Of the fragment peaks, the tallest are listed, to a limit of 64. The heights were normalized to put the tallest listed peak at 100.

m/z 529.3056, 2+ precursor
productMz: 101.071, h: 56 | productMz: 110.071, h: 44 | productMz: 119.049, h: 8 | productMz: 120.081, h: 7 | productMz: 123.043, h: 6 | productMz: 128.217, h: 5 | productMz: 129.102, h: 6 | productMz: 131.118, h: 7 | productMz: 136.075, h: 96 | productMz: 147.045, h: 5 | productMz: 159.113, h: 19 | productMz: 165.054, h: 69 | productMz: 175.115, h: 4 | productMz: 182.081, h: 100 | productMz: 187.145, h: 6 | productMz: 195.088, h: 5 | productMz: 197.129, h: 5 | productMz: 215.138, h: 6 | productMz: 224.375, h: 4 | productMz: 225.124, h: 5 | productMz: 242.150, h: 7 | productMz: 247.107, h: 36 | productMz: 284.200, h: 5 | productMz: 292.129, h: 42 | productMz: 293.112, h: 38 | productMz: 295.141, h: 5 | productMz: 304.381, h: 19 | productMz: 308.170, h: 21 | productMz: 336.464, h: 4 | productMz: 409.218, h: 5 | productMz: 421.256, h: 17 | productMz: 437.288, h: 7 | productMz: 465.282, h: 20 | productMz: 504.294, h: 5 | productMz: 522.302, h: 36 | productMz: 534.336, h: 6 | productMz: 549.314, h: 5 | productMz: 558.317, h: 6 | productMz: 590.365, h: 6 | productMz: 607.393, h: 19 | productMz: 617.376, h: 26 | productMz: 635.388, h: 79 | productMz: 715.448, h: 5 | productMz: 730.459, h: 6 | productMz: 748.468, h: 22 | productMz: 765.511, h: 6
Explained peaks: 182.08 y1; 215.14 b2; 465.28 b4; 522.30 b5; 635.39 b6; 748.47 b7; 292.13 y2-H2O; 293.11 y2-NH3; 197.13 b2-H2O; 504.29 b5-H2O; 617.38 b6-H2O; 730.46 b7-H2O; 187.15 a2; 437.29 a4; 607.39 a6; 195.09 int(HG); 242.15 int(LQ); 308.17 int(LHG); 409.22 int(TLHG); 421.26 int(LHGL); 101.07 imm Q; 110.07 imm H; 136.08 imm Y
Top candidate: LTLHGLLQY
Certainty: 99%
Modifications: none; Elemental formula: C50H80N12O13; Precursor mass error: -0.1 ppm; Matched intensity: 73%; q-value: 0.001; Measured neutral mass: 1056.597 Da

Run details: Sample from Prorocentrum donghaiense. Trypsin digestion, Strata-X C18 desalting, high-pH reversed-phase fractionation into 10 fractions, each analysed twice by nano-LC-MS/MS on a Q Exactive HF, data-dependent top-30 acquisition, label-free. Conditions of this sample: material: cells (field phytoplankton); setting: coastal sea, dinoflagellate bloom area; extract: tryptic peptides, high-pH reversed-phase fraction. Protease: trypsin. Spectra were acquired by HCD fragmentation; the instrument was Q Exactive HF.